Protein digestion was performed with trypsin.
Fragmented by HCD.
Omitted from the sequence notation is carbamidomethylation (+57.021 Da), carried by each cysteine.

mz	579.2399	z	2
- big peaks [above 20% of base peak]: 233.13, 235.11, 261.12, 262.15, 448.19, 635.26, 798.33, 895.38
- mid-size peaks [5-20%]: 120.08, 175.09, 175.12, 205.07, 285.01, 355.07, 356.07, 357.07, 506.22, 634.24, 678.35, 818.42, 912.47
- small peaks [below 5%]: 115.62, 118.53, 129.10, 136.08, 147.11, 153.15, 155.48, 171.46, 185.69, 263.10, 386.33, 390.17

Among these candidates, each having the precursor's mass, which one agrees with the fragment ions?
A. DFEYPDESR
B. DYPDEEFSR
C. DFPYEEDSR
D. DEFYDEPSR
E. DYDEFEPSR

C = DFPYEEDSR. Matched ions (b and y): 6 for A, 2 for B, 8 for C, 2 for D and 2 for E.

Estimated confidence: confident, 99%
Ion assignments:
- 448.19: y7++
- 798.33: y6
- 895.38: y7
- 235.11: a2
- 262.15: y2
- 635.26: y5
- 233.13: internal PY-CO
- 261.12: internal PY
- 120.08: Imm-F
- 634.24: internal PYEED
- 506.22: y4
- 175.12: y1
- 390.17: internal PYE
- 263.10: b2
- 136.08: Imm-Y